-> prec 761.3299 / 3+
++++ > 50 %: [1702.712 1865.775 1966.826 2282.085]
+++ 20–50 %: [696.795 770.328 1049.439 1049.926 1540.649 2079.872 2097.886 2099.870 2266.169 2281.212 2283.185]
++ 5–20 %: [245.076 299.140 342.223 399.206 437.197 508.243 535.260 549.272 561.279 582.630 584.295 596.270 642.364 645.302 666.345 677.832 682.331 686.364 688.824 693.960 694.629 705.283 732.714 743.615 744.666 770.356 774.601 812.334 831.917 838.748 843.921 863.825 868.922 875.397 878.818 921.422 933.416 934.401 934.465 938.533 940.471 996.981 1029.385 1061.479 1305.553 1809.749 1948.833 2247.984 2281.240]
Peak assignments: {"508.243": "y4", "645.302": "y5 +H", "875.397": "y7 +ET", "1061.479": "y8 +W", "1305.553": "y10 +DE", "696.795": "y11(2+) +S", "770.328": "y12(2+) +F", "1702.712": "y13 +Y", "1865.775": "y14 +Y", "1966.826": "y15 +T", "2097.886": "y16 +M", "1049.439": "y16(2+)", "1948.833": "y15-18", "2079.872": "y16-18", "399.206": "b4-18", "245.076": "internal-DE"}
Assignment: ALMTYYFSDEWETHFDAR, 99%
Calculated mass: 2280.9786 Da
Error: -4.7 ppm
Backbone bonds with an ion: 11 of 17
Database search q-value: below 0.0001
Protein's organism: Chryseobacterium nematophagum
Order taken from the database: A1-L2, D9-E10, E12-T13, F15-R18

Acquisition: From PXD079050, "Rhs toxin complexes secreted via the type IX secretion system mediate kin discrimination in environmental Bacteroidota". Sample species: Chryseobacterium nematophagum. The sample: material: culture supernatant (secreted proteins); time: overnight culture; extract: TCA precipitation. For digestion, trypsin was used. These spectra were measured on timsTOF HT.